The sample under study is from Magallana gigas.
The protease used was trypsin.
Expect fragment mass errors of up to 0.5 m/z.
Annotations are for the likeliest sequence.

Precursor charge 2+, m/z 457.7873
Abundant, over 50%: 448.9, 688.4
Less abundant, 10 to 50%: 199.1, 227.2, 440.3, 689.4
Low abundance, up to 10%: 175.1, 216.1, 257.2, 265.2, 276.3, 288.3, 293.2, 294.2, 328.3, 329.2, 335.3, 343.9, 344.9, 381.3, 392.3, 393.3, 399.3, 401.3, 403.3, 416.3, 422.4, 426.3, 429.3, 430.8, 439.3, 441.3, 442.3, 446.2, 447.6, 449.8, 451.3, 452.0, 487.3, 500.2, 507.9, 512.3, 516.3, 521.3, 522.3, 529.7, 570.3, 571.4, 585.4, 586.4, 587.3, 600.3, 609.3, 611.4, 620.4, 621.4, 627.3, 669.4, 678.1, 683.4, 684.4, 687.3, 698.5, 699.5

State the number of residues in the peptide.
The peptide is 8 residues long.

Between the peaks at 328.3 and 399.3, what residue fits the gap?
The residue matching the gap of 71.0 is alanine (A), residue mass 71.0.

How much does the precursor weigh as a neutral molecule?
913.560 Da; that is (m/z − 1.00728) times 2.

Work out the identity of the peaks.
* 175.1 = y1 +R
* 288.3 = y2 +L
* 403.3 = y3 +D
* 516.3 = y4 +L
* 587.3 = y5 +A
* 688.4 = y6 +T
* 227.2 = b2 +LI
* 328.3 = b3 +T
* 399.3 = b4 +A
* 512.3 = b5 +L
* 627.3 = b6 +D
* 570.3 = y5-NH3
* 381.3 = b4-H2O
* 609.3 = b6-H2O
* 199.1 = a2
* 448.9 = prec-H2O^2
* 571.4 = y5-NH3 13C
* 689.4 = y6 13C

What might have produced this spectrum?
1. LITALDLR | confident

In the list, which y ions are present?
y1, y2, y3, y4, y5 and y6.

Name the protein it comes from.
Abhydrolase domain-containing protein 14A (CGI_10021190, K1RDS5), residues 149 to 156; it is shared, with other genes numbering 5.

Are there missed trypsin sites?
No missed sites.